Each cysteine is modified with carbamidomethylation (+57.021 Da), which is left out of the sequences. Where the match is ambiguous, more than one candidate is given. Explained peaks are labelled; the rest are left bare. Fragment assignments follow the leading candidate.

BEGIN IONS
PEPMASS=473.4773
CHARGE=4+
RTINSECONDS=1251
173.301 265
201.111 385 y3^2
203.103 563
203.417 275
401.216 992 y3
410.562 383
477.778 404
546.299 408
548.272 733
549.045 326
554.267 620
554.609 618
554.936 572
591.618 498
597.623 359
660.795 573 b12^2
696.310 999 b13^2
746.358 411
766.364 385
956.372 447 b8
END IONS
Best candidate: RTEEDGMHHLGGAVPER
Confidence: uncertain, 50%
Could also be: none in contention

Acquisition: The sample originates from Ferrimicrobium acidiphilum DSM 19497. The study asks which respiratory proteins let the acidophilic actinobacterium Ferrimicrobium acidiphilum oxidise extracellular ferrous iron, combining in situ absorbance kinetics on intact cells with genomic and proteomic analysis. For the proteome, a single cell pellet was digested and fractionated offline into 12 fractions, each analysed by LC-MS/MS. Recorded for this sample: strain: DSM 19497; material: cells. The digest was prepared with trypsin. Instrument: Orbitrap Fusion (fragmentation by HCD).